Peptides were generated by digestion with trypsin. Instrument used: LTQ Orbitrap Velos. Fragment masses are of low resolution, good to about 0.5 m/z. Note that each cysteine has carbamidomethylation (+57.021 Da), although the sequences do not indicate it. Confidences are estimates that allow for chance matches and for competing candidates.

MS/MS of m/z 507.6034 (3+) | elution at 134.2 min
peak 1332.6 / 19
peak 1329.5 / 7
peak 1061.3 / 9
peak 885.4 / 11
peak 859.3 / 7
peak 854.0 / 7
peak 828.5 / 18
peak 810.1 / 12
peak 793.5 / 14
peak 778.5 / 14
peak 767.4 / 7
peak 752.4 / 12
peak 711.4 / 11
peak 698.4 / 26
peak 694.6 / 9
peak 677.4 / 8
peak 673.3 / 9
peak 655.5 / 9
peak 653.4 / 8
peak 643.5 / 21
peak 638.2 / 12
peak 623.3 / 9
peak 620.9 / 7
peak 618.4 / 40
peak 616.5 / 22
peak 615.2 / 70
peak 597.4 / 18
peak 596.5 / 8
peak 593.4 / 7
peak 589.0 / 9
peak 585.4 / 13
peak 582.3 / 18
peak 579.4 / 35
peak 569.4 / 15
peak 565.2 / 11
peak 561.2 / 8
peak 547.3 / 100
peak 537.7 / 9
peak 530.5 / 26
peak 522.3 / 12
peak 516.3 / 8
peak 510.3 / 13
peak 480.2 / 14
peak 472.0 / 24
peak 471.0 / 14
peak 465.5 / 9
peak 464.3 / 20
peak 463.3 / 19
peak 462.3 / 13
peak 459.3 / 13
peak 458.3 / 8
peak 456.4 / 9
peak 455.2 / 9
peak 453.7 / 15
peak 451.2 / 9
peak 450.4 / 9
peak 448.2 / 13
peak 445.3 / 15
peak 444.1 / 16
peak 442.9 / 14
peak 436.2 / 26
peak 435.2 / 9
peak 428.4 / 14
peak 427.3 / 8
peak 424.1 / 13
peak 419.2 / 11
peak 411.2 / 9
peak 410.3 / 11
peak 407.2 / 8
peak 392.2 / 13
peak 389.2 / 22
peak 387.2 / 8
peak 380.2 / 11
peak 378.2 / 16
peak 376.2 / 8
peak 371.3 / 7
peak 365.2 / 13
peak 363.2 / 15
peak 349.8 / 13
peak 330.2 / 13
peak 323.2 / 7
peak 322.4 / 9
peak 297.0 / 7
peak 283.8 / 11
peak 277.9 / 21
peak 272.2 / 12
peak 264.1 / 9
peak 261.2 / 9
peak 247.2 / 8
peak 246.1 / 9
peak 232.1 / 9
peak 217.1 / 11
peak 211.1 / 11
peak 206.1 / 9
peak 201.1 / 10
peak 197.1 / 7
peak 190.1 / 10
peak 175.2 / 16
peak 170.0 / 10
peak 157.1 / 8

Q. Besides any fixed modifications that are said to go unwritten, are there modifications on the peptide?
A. None to report.

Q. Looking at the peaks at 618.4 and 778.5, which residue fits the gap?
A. The separation is 160.1, consistent with cysteine (C) with carbamidomethylation at residue mass 160.0.

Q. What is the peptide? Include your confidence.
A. STSLLIQCAPFQR (prob. 0.99)

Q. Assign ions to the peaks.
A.
  175.2 y1
  450.4 y3
  547.3 y4
  618.4 y5
  778.5 y6
  453.7 y7++
  510.3 y8++
  623.3 y10++
  389.2 b4
  371.3 b4-H2O
  597.4 b6-H2O

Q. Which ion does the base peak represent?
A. The signal at m/z 547.3 is annotated y4: the last 4 residues (PFQR), charge 1+.

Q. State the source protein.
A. Core histone H2A/H2B/H3/H4 family protein (CGC21_23435, A0A504XKC0), residues 1082 to 1094 (not unique: other genes encoding it, 8).